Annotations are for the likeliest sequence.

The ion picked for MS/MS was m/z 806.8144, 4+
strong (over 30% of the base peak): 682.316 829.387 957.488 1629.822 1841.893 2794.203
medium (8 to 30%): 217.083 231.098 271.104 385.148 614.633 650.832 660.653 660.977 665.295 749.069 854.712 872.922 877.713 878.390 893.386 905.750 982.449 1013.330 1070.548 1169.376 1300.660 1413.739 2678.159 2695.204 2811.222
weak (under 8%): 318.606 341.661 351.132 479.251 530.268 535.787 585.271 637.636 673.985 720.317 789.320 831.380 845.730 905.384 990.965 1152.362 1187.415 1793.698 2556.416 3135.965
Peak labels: [(271.104, "y2"), (385.148, "y3"), (585.271, "y5"), (682.316, "y6"), (341.661, "y6++"), (829.387, "y7"), (957.488, "y8"), (479.251, "y8++"), (1070.548, "y9"), (535.787, "y9++"), (1300.660, "y11"), (650.832, "y11++"), (1413.739, "y12"), (1629.822, "y14"), (872.922, "y15++"), (1841.893, "y16"), (614.633, "y16+++"), (893.386, "y23+++"), (217.083, "b2"), (1013.330, "b17++"), (665.295, "y6-NH3"), (231.098, "int. TE")]
Peptide call: DTYS[Phospho]DRSGS[Phospho]SS[Phospho]PDSEITELKFPSINHD [0.15] or DTYS[Phospho]DRS[Phospho]GSSS[Phospho]PDSEITELKFPSINHD [0.10] or DTYS[Phospho]DRSGSS[Phospho]S[Phospho]PDSEITELKFPSINHD [0.10] or DTYSDRS[Phospho]GS[Phospho]SS[Phospho]PDSEITELKFPSINHD [0.05]
The peaks do not settle the modification site.

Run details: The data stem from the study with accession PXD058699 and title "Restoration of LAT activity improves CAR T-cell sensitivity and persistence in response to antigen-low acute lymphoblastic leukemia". Taxon: Homo sapiens. The protease here was trypsin. Analysis was carried out on Q Exactive HF-X. Fragment peaks have been charge-reduced to 1+ wherever their charge could be determined.